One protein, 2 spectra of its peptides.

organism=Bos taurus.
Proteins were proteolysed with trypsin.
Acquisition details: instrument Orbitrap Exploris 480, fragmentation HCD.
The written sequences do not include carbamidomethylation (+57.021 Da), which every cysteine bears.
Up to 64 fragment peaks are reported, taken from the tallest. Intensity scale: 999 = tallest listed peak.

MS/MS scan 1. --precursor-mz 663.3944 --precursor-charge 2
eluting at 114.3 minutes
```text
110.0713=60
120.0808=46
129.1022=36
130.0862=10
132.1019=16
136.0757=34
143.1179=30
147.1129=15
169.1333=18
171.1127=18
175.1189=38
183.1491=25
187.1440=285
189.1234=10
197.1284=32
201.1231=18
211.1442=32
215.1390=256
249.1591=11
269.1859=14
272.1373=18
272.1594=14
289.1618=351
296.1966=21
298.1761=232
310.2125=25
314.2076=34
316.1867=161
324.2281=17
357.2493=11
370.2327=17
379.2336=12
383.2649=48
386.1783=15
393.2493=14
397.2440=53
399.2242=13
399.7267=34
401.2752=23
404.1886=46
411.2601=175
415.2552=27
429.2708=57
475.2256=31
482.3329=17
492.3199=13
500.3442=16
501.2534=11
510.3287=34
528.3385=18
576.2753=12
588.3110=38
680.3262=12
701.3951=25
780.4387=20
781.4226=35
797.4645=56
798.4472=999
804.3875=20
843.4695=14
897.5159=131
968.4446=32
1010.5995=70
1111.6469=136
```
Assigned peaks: 175.1189 y1+ +R, 289.1618 y2+ +N, 404.1886 y3+ +N[+0.9840], 475.2256 y4+ +A, 588.3110 y5+ +L, 701.3951 y6+ +L, 798.4472 y7+ +P, 399.7267 y7++, 897.5159 y8+ +V, 1010.5995 y9+ +L, 1111.6469 y10+ +T, 215.1390 b2+ +TL, 316.1867 b3+ +T, 429.2708 b4+ +L, 528.3385 b5+ +V, 272.1373 y2-NH3+, 386.1783 y3-H2O+, 781.4226 y7-NH3+, 197.1284 b2-H2O+, 298.1761 b3-H2O+, 411.2601 b4-H2O+, 510.3287 b5-H2O+, 187.1440 a2+, 401.2752 a4+, 500.3442 a5+, 183.1491 int(PL-CO), 211.1442 int(PL), 296.1966 int(TLV-H2O), 310.2125 int(LVP), 314.2076 int(TLV), 324.2281 int(PLL)
What it could be: {"TLTLVPLLAN[+0.9840]NR": 0.99}

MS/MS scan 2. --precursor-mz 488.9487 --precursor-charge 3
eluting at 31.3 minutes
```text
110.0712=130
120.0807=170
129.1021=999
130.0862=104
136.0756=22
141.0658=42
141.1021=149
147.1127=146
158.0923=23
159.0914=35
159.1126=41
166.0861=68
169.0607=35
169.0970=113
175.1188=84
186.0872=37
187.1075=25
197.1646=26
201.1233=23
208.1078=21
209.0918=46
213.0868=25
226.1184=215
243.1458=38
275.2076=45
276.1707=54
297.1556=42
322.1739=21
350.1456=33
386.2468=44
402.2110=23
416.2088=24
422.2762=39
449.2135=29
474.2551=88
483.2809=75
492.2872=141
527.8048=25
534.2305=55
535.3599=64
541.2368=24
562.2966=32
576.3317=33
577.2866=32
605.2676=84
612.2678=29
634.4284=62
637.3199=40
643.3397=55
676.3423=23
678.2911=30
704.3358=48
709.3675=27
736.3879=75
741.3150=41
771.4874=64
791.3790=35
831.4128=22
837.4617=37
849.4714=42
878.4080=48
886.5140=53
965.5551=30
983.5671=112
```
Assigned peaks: 147.1127 y1+ +K, 275.2076 y2+ +K, 422.2762 y3+ +F, 535.3599 y4+ +I, 634.4284 y5+ +V, 771.4874 y6+ +H, 386.2468 y6++, 886.5140 y7+ +N[+0.9840], 983.5671 y8+ +P, 492.2872 y8++, 527.8048 y9++ +A, 576.3317 y10++ +P, 186.0872 b2+ +AN, 831.4128 b8+, 416.2088 b8++, 129.1021 y1-H2O+, 130.0862 y1-NH3+, 169.0607 b2-NH3+, 297.1556 b3-NH3+, 562.2966 b6-NH3+, 676.3423 b7-H2O+, 158.0923 a2+, 350.1456 int(PN[+0.9840]H), 449.2135 int(PN[+0.9840]HV), 709.3675 int(PN[+0.9840]HVIF), 110.0712 imm(H), 120.0807 imm(F)
What it could be: {"ANKPAPN[+0.9840]HVIFKK": 0.99}

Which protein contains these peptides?
S-arrestin (SAG, P08168).

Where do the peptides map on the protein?
ANKPAPNHVIFKK (3-15), TLTLVPLLANNR (277-288).

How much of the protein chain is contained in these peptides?
6% coverage, from 25 of 404 residues.